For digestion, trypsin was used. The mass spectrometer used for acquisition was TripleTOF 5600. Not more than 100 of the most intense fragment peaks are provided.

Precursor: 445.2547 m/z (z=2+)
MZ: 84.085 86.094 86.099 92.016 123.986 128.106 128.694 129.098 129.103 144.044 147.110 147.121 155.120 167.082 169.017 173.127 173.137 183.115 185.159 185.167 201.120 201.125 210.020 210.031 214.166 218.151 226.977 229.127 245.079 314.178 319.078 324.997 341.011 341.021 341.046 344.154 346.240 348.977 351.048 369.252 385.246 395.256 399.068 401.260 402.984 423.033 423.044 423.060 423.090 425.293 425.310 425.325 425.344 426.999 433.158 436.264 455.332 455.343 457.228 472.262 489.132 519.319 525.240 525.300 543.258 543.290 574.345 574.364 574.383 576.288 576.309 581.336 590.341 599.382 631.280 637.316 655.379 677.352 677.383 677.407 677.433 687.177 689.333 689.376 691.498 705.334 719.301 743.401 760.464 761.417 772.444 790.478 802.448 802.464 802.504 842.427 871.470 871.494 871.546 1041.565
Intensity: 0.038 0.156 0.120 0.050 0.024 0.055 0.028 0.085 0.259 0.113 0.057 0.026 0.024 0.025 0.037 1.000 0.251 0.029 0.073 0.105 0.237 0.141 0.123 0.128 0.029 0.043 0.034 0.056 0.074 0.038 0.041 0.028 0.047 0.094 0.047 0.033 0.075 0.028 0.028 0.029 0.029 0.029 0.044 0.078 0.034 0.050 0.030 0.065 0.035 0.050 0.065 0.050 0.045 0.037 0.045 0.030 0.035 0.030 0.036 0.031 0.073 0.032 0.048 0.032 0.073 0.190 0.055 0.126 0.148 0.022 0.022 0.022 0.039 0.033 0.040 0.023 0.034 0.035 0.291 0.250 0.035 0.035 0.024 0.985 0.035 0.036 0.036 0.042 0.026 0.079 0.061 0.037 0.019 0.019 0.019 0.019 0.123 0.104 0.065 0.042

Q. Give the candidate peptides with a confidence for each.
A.
1. SIDEVKAK (confidence 99%)

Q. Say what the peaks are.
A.
- 173.127: a2
- 689.376: y6
- 129.103: y1-H2O
- 86.094: L/I immonium
- 201.125: b2
- 574.364: y5
- 346.240: y3
- 147.110: y1
- 218.151: y2
- 743.401: b7
- 457.228: int(IDEV)
- 183.115: b2-H2O
- 802.464: y7

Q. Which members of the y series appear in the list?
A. y1, y2, y3, y5, y6 and y7.

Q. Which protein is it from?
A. DNA-directed RNA polymerase subunit alpha (rpoA, A0A2U8NMM2), residues 293 to 300.

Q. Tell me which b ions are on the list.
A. b2 and b7.